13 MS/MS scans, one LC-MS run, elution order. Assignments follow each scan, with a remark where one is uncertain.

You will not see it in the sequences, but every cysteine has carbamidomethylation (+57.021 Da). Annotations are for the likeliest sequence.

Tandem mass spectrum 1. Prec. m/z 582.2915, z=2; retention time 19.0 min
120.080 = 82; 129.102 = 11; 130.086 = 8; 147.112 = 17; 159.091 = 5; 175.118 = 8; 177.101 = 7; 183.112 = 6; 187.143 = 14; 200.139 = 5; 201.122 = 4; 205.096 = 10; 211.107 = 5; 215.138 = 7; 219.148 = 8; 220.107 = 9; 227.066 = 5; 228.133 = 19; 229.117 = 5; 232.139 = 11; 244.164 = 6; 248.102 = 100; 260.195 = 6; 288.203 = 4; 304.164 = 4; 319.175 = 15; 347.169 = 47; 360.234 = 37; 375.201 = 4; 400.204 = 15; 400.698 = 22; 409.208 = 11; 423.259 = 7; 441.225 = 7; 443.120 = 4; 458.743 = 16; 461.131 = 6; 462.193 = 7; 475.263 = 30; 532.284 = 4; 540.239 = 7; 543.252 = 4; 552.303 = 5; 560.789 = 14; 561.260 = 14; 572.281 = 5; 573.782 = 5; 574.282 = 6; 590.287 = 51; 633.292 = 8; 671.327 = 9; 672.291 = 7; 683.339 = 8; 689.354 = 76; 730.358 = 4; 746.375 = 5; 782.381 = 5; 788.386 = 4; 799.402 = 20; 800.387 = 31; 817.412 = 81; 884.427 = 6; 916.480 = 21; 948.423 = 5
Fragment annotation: immonium F at 120.08, y1-H2O+ at 129.10, y1-NH3+ at 130.09, y1+ at 147.11, internal VQ-CO at 200.14, a2+ at 220.11, internal VQ at 228.13, b2+ at 248.10, a3+ at 319.18, b3+ at 347.17, y3+ at 360.23, internal FVQ at 375.20, y7-H2O++ at 400.20, y7-NH3++ at 400.70, y7++ at 409.21, y8++ at 458.74, y4+ at 475.26, y5-H2O+ at 572.28, precursor-NH3++ at 573.78, precursor-NH3++ iso1 at 574.28, y5+ at 590.29, b6-NH3+ at 672.29, y6+ at 689.35, y7-H2O+ at 799.40, y7-NH3+ at 800.39, y7+ at 817.41, y8+ at 916.48
Candidates:
* (carb)-GFVQVDDGRK, probability 99%
Monoisotopic mass: 1162.5731 Da
Precursor mass error: -4.0 ppm
Explained intensity: 75%
Bonds covered: 7 of 9
Observed mass: 1162.568 Da

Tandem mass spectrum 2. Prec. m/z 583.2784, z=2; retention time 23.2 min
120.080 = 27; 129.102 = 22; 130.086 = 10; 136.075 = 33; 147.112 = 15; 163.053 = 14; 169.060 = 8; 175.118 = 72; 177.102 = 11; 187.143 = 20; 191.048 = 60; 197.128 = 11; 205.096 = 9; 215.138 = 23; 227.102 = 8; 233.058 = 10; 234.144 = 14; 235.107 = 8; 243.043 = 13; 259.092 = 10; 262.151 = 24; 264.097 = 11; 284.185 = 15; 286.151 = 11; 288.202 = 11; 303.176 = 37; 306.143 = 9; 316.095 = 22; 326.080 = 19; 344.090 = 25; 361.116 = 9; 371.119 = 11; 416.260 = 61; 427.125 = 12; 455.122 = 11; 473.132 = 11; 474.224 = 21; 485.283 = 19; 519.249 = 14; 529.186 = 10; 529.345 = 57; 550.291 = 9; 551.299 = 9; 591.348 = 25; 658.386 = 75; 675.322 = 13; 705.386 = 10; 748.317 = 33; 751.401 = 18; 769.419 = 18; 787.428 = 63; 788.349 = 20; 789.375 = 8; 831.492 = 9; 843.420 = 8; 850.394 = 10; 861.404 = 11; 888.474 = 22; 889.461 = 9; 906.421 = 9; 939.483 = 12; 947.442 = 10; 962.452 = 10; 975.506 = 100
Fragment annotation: a1+ at 163.05, y1+ at 175.12, b1+ at 191.05, internal EE at 259.09, y2-NH3+ at 286.15, y2+ at 303.18, b3-H2O+ at 361.12, y3+ at 416.26, y4+ at 529.35, y5+ at 658.39, y6-H2O+ at 769.42, y6+ at 787.43, y7+ at 888.47, y8+ at 975.51
Candidates:
* (carb)-M(ox)STEEIIQR, probability 99%
Monoisotopic mass: 1164.5445 Da
Precursor mass error: -1.9 ppm
Explained intensity: 46%
Bonds covered: 8 of 8
Observed mass: 1164.542 Da

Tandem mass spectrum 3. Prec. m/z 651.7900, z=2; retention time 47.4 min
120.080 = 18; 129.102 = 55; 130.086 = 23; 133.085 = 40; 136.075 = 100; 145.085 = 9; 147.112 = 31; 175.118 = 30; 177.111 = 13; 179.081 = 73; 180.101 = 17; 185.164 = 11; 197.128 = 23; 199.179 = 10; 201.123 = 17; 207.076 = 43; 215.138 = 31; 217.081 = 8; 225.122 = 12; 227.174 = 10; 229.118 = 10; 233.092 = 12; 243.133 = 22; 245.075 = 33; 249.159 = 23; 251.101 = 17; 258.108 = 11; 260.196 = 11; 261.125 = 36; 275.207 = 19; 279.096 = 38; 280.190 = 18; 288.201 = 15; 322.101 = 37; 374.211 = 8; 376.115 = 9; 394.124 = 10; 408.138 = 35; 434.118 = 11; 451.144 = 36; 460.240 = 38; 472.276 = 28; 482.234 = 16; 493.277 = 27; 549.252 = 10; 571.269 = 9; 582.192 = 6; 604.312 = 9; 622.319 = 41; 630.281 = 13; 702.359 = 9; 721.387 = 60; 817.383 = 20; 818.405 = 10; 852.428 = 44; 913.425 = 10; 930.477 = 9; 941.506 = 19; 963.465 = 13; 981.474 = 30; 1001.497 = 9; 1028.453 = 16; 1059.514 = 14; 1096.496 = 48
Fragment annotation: y1-H2O+ at 129.10, y1-NH3+ at 130.09, immonium Y at 136.08, y1+ at 147.11, a1+ at 179.08, internal VE-CO at 201.12, b1+ at 207.08, internal ES at 217.08, internal VE at 229.12, internal DE at 245.08, y2+ at 275.21, b2+ at 322.10, internal DEM at 376.12, b3+ at 451.14, y8-H2O++ at 482.23, y4+ at 493.28, y5-H2O+ at 604.31, y5+ at 622.32, y6+ at 721.39, y7+ at 852.43, y8-H2O+ at 963.47, y8+ at 981.47, y9+ at 1096.50
Candidates:
* (carb)-YDEMVESMKK, probability 90%
Monoisotopic mass: 1301.5632 Da
Precursor mass error: +1.7 ppm
Explained intensity: 52%
Bonds covered: 8 of 9
Observed mass: 1301.565 Da

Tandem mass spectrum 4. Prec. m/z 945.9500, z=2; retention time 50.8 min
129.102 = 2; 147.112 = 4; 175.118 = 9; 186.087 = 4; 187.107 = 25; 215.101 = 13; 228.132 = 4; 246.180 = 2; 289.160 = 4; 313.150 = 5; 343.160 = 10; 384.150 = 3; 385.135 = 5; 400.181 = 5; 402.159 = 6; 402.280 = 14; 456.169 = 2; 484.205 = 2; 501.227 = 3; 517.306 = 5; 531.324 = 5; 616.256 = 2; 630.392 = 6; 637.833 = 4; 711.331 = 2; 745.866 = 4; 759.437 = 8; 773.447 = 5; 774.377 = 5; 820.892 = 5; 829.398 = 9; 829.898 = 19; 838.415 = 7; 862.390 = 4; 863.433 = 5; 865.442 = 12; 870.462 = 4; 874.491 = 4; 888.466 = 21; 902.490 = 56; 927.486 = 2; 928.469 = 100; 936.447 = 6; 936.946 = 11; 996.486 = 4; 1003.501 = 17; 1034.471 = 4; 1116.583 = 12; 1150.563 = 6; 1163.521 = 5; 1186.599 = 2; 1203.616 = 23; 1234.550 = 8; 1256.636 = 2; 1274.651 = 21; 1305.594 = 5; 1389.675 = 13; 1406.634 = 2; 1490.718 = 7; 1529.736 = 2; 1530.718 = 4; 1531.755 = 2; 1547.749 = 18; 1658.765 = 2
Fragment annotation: y1-H2O+ at 129.10, y1+ at 147.11, internal QG at 186.09, a2+ at 187.11, b2+ at 215.10, internal VQ at 228.13, y2+ at 246.18, b3+ at 343.16, b4+ at 400.18, internal QGTD at 402.16, y3+ at 402.28, b5-NH3+ at 484.21, b5+ at 501.23, y4+ at 517.31, b6+ at 616.26, y5+ at 630.39, y11++ at 637.83, y13++ at 745.87, y6+ at 759.44, y14++ at 774.38, y15-H2O++ at 829.40, y15-NH3++ at 829.90, y15++ at 838.42, y7-H2O+ at 870.46, y7+ at 888.47, precursor-H2O++ at 936.45, precursor-NH3++ at 936.95, y8+ at 1003.50, y9+ at 1116.58, y10-NH3+ at 1186.60, y10+ at 1203.62, y11-H2O+ at 1256.64, y11+ at 1274.65, y12+ at 1389.68, y13+ at 1490.72, y14-H2O+ at 1529.74, y14-NH3+ at 1530.72, y14+ at 1547.75, y15-NH3+ at 1658.77
Candidates:
* DVQGTDASLDEELDRVK picked at isotope +1, probability 90%
Monoisotopic mass: 1888.9014 Da
Explained intensity: 55%
Bonds covered: 15 of 16
Observed mass: 1889.885 Da (M+1 peak)

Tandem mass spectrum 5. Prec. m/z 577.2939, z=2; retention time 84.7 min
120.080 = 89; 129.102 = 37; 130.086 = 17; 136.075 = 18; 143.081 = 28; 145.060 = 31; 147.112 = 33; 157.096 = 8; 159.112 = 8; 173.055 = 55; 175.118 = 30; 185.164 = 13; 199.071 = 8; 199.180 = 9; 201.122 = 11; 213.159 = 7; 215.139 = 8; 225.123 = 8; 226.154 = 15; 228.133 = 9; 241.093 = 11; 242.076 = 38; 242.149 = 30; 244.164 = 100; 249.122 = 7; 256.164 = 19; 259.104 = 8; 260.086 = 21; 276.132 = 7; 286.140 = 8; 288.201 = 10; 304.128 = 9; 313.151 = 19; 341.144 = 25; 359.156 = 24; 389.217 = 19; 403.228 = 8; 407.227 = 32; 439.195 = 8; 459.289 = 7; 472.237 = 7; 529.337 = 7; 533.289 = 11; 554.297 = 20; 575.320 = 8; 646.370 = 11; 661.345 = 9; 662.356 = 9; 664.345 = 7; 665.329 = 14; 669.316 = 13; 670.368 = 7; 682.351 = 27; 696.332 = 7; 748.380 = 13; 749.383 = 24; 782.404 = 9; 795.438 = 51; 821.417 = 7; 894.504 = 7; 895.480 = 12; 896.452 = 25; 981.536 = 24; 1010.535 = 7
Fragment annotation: immonium F at 120.08, y1-H2O+ at 129.10, y1-NH3+ at 130.09, immonium Y at 136.08, a1+ at 145.06, y1+ at 147.11, b1+ at 173.06, internal VL-CO at 185.16, internal VL at 213.16, y2-H2O+ at 226.15, b2-H2O+ at 242.08, internal LQ at 242.15, y2+ at 244.16, b2+ at 260.09, internal QF at 276.13, b3-H2O+ at 341.14, b3+ at 359.16, y3-H2O+ at 389.22, y3+ at 407.23, internal QFY at 439.20, b4+ at 472.24, y4+ at 554.30, y5-NH3+ at 665.33, y5+ at 682.35, y6+ at 795.44, y7+ at 894.50, y8+ at 981.54
Candidates:
* (carb)-ESVLQFYPK, probability 99%
Monoisotopic mass: 1152.5815 Da
Precursor mass error: -7.2 ppm
Explained intensity: 65%
Bonds covered: 8 of 8
Observed mass: 1152.573 Da

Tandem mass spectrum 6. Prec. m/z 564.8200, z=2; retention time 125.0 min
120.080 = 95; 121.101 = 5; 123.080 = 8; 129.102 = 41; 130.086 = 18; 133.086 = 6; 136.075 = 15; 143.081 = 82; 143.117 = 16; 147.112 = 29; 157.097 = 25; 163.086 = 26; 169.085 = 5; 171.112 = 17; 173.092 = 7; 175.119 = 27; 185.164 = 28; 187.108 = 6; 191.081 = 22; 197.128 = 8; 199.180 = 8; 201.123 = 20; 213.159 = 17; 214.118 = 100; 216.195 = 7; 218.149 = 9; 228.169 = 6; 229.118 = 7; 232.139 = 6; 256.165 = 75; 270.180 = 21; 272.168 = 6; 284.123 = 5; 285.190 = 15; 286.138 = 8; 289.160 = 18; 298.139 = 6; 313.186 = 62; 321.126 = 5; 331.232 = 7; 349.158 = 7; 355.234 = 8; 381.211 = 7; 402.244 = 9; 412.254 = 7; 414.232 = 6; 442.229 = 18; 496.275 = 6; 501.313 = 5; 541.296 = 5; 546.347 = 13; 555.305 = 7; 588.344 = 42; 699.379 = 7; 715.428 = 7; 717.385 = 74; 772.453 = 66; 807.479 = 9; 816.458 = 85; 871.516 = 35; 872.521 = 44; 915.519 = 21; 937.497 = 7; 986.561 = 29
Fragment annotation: b1+ at 143.08, internal AV-CO at 143.12, internal AV at 171.11, y1+ at 175.12, internal VI-CO at 185.16, internal SV at 187.11, internal VE-CO at 201.12, internal VI at 213.16, b2+ at 214.12, internal VE at 229.12, y2+ at 232.14, internal AVV at 270.18, a3+ at 285.19, y3+ at 289.16, b3+ at 313.19, y4+ at 402.24, b4+ at 412.25, y5+ at 501.31, b5+ at 541.30, y6+ at 588.34, y7-H2O+ at 699.38, y7+ at 717.39, y8+ at 816.46, y9+ at 915.52, y10+ at 986.56
Candidates:
* (carb)-VAVVESVIGGR, probability 99%
Monoisotopic mass: 1127.6299 Da
Precursor mass error: -3.9 ppm
Explained intensity: 51%
Bonds covered: 10 of 10
Observed mass: 1127.625 Da

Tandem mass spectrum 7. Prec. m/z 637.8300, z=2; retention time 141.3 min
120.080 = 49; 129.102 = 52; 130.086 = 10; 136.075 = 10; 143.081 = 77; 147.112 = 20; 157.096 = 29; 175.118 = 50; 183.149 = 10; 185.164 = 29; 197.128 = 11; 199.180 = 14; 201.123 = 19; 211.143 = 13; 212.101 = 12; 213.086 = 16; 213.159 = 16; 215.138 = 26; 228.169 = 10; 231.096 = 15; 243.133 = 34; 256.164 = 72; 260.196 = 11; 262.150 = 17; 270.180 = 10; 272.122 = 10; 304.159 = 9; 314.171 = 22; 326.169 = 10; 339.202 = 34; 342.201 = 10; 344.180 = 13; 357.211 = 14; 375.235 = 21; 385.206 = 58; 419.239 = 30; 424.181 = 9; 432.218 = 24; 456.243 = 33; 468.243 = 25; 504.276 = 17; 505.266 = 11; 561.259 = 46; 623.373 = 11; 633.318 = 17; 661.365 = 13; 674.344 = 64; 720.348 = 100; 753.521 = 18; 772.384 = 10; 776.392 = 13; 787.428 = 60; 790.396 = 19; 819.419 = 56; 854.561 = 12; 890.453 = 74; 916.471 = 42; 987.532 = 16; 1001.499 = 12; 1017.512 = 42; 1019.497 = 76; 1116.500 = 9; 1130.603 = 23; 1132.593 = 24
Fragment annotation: b1+ at 143.08, y1+ at 175.12, internal LS at 201.12, internal IE-CO at 215.14, a2+ at 228.17, internal IE at 243.13, b2+ at 256.16, y2+ at 262.15, internal IEA at 314.17, a3+ at 357.21, y3+ at 375.24, b3+ at 385.21, b4+ at 456.24, y4+ at 504.28, y5+ at 633.32, y6+ at 720.35, y7+ at 819.42, y8+ at 890.45, y9+ at 1019.50
Candidates:
* (carb)-VIEAVSEELSR, probability 99%
Monoisotopic mass: 1273.6514 Da
Precursor mass error: -4.7 ppm
Explained intensity: 46%
Bonds covered: 10 of 10
Observed mass: 1273.645 Da

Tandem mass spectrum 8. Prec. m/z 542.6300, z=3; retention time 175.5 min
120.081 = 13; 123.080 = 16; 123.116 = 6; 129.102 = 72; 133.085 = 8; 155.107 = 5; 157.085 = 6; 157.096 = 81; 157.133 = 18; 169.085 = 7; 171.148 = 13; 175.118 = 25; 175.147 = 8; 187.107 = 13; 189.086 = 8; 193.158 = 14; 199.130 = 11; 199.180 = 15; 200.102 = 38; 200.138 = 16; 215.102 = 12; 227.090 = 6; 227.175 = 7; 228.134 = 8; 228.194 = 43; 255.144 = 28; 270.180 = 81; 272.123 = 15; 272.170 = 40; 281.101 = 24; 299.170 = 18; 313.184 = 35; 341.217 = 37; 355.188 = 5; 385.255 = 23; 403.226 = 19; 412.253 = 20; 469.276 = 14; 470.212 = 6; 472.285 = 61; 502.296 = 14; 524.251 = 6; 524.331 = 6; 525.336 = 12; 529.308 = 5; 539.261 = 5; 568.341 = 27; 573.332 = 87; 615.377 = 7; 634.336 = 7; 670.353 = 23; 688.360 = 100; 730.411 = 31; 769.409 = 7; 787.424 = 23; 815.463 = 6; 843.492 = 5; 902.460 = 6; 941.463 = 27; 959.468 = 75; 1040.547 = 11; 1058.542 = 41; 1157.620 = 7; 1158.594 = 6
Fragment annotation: a1+ at 129.10, b1+ at 157.10, y1+ at 175.12, internal DV-CO at 187.11, internal TS at 189.09, internal AQ at 200.10, internal DV at 215.10, y4-NH3++ at 228.13, y2-NH3+ at 255.14, b2+ at 270.18, internal VGD at 272.12, y2+ at 272.17, internal AQV at 299.17, internal LAQ at 313.18, b3+ at 341.22, y3+ at 385.26, internal LAQV at 412.25, b4+ at 469.28, y4+ at 472.29, b5+ at 568.34, y5+ at 573.33, y12-H2O++ at 634.34, y6-H2O+ at 670.35, y6+ at 688.36, y7-H2O+ at 769.41, y7+ at 787.42, y8+ at 902.46, y9-H2O+ at 941.46, y9+ at 959.47, y10+ at 1058.54, y11+ at 1157.62
Candidates:
* (carb)-ILAQVVGDVDTSLPR, probability 99%
Monoisotopic mass: 1624.8784 Da
Precursor mass error: -6.3 ppm
Explained intensity: 74%
Bonds covered: 14 of 14
Observed mass: 1624.868 Da

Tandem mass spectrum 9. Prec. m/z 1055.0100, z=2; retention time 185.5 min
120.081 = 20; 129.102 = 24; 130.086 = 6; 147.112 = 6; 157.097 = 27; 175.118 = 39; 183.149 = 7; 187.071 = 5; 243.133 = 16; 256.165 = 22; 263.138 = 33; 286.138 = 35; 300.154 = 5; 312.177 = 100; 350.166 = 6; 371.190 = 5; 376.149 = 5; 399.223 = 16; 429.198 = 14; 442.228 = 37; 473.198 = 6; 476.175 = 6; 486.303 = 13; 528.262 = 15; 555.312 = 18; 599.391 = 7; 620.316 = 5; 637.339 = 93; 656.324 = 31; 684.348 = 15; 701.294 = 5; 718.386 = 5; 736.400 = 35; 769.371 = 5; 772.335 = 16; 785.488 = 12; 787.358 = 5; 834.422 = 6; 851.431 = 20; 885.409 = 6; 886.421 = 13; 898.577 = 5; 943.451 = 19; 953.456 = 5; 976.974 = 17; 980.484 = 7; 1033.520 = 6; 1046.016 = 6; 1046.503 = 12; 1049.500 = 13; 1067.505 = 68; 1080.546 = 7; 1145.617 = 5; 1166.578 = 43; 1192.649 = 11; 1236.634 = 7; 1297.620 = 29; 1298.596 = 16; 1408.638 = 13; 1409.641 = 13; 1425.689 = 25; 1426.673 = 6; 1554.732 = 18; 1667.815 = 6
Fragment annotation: a1+ at 129.10, b1+ at 157.10, y1+ at 175.12, internal GE at 187.07, internal EL at 243.13, b2+ at 256.17, internal VGE at 286.14, internal GEL at 300.15, y2+ at 312.18, internal LEQ at 371.19, internal VGEL at 399.22, internal GELE at 429.20, b4+ at 442.23, b5+ at 555.31, y5-NH3+ at 620.32, y5+ at 637.34, b6+ at 684.35, y6-H2O+ at 718.39, y6+ at 736.40, y7+ at 851.43, b8+ at 943.45, y17++ at 976.97, y8+ at 980.48, precursor-H2O++ at 1046.02, precursor-NH3++ at 1046.50, y9-H2O+ at 1049.50, y9+ at 1067.51, y10+ at 1166.58, y11+ at 1297.62, y12-NH3+ at 1408.64, y12-NH3+ iso1 at 1409.64, y12+ at 1425.69, y13+ at 1554.73, y14+ at 1667.82
Candidates:
* (carb)-IVGELEQMVSEDVPLDHR, probability 99%
Monoisotopic mass: 2108.0208 Da
Precursor mass error: -7.3 ppm
Explained intensity: 73%
Bonds covered: 14 of 17
Observed mass: 2108.005 Da

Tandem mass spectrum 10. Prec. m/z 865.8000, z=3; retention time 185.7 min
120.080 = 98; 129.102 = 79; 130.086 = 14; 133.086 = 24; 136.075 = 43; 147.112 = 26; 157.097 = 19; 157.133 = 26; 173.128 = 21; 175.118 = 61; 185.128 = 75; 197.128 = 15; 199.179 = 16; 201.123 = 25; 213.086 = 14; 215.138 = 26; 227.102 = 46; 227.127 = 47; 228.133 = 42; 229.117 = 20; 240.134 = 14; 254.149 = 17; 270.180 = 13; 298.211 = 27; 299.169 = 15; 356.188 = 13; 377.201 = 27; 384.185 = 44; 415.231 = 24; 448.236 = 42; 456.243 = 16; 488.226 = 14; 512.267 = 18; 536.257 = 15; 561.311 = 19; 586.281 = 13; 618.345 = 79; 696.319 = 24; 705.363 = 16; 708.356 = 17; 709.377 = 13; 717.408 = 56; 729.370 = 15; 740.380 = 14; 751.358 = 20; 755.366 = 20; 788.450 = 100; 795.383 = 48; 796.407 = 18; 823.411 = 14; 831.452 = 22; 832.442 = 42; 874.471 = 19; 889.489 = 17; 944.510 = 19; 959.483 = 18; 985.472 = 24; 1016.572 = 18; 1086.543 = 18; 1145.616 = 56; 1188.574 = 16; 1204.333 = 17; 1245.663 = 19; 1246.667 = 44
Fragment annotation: y1-H2O+ at 129.10, y1-NH3+ at 130.09, y1+ at 147.11, a2+ at 157.13, b2+ at 185.13, internal AVG at 228.13, internal PAA at 240.13, internal VGL at 270.18, b3+ at 298.21, internal NIA at 299.17, y3+ at 377.20, y4+ at 448.24, y6+ at 618.35, y7+ at 717.41, y8+ at 788.45
Candidates:
* ALLPEETPAAVLSSAENIAVGLATEK picked at isotope +1, probability 75%
* ALLPEETPAAVLSSAEN(deam)IAVGLATEK, probability 10%
Deamidation and a 13C precursor both add about 1 Da.
Observed mass: 2594.378 Da (M+1 peak)

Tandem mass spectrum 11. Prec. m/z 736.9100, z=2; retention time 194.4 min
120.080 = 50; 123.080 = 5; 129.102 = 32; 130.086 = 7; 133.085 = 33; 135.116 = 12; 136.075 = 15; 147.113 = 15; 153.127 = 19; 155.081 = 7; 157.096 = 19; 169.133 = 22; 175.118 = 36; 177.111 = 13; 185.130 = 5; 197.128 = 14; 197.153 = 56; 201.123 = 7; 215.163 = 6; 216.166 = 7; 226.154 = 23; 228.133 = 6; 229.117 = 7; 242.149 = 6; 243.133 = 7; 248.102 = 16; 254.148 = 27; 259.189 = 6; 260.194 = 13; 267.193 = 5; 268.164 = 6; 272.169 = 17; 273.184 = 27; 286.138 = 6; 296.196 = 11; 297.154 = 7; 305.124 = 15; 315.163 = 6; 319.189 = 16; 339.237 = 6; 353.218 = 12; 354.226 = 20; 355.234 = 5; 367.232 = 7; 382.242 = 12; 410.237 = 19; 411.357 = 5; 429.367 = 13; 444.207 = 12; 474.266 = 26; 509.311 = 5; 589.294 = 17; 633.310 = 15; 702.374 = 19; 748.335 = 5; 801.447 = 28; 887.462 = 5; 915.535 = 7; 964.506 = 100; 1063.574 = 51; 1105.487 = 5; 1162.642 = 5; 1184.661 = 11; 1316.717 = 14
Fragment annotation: a1+ at 129.10, immonium Y at 136.08, b1+ at 157.10, y1+ at 175.12, internal GPV at 254.15, internal PVV at 296.20, internal GPVV at 353.22, a4+ at 382.24, b4+ at 410.24, y4+ at 474.27, b5+ at 509.31, y5+ at 589.29, y6+ at 702.37, y7+ at 801.45, y8+ at 964.51, y9+ at 1063.57, y10+ at 1162.64, y12+ at 1316.72
Candidates:
* (carb)-LGPVVYVLDLADR, probability 90%
Monoisotopic mass: 1471.8035 Da
Precursor mass error: +1.3 ppm
Explained intensity: 44%
Bonds covered: 9 of 12
Observed mass: 1471.805 Da

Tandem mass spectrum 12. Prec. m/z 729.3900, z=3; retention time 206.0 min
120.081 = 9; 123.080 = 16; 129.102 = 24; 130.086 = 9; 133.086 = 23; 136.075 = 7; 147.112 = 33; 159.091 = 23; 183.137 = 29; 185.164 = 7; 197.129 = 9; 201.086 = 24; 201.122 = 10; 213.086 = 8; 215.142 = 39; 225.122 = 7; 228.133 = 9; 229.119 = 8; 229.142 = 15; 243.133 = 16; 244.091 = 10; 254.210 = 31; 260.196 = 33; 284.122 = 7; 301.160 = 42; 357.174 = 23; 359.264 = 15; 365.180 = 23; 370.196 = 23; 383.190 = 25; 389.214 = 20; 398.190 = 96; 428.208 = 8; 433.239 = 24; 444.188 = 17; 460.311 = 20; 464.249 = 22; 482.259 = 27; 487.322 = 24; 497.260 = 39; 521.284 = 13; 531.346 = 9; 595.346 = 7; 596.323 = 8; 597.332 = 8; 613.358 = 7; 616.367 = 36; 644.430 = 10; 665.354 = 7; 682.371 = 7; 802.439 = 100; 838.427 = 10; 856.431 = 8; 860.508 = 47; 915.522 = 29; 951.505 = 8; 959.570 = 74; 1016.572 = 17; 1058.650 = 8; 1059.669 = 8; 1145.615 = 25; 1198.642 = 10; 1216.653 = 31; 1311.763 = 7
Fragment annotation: y1-H2O+ at 129.10, y1-NH3+ at 130.09, y1+ at 147.11, immonium W at 159.09, b2-H2O+ at 225.12, b2+ at 243.13, y2+ at 260.20, internal IDQ at 357.17, y3+ at 359.26, b4-H2O+ at 383.19, internal WEQ at 444.19, b5-H2O+ at 482.26, y4+ at 487.32, b6-H2O+ at 595.35, b6+ at 613.36, y5+ at 616.37, y6+ at 802.44, b8-H2O+ at 838.43, b8+ at 856.43, y7+ at 915.52, b9-H2O+ at 951.51, y8+ at 1016.57, y9+ at 1145.62, y10-H2O+ at 1198.64, y10+ at 1216.65
Candidates:
* EIGTVIDQIAETLWEQVLK picked at isotope +1, probability 90%
Monoisotopic mass: 2184.1678 Da
Explained intensity: 42%
Bonds covered: 13 of 18
Observed mass: 2185.148 Da (M+1 peak)

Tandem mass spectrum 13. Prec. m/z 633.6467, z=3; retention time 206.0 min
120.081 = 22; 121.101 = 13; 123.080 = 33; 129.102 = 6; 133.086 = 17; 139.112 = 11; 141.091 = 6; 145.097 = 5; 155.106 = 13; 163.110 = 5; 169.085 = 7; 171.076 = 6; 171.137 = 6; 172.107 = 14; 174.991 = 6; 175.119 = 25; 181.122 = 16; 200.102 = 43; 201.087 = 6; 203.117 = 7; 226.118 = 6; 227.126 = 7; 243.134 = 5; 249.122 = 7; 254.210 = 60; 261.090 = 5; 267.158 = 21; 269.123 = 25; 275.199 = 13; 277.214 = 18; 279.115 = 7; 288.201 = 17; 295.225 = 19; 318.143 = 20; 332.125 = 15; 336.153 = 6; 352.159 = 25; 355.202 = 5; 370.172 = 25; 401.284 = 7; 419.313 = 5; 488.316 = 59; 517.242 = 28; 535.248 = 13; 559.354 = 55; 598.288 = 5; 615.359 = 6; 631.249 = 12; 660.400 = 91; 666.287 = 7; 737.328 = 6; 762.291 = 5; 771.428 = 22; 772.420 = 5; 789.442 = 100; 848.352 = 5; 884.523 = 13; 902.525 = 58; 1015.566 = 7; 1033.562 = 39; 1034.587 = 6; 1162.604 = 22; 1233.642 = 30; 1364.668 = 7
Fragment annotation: immonium F at 120.08, a2+ at 172.11, y1+ at 175.12, b2+ at 200.10, internal AE at 201.09, internal LE at 243.13, internal TF at 249.12, internal EM at 261.09, b3-H2O+ at 269.12, internal FM at 279.12, y2+ at 288.20, internal STF-H2O at 318.14, internal MAE at 332.13, internal STF at 336.15, b4-H2O+ at 370.17, y3+ at 401.28, y4+ at 488.32, b5-H2O+ at 517.24, b5+ at 535.25, y5+ at 559.35, y6+ at 660.40, b6+ at 666.29, b7+ at 737.33, y7-H2O+ at 771.43, y7-NH3+ at 772.42, y7+ at 789.44, b8-H2O+ at 848.35, y8-H2O+ at 884.52, y8+ at 902.53, y9+ at 1033.56, y10+ at 1162.60, y11+ at 1233.64
Candidates:
* (carb)-GVSTFMAEMLETASILR, probability 99%
Monoisotopic mass: 1897.9278 Da
Precursor mass error: -5.0 ppm
Explained intensity: 67%
Bonds covered: 13 of 16
Observed mass: 1897.918 Da

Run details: The sample comes from Homo sapiens. Sample details: run type: fraction series; strain: HEK293; material: cells; dose: 1 mg peptide; fraction: 01. Enzyme used for proteolysis: trypsin. The fragmentation method was HCD.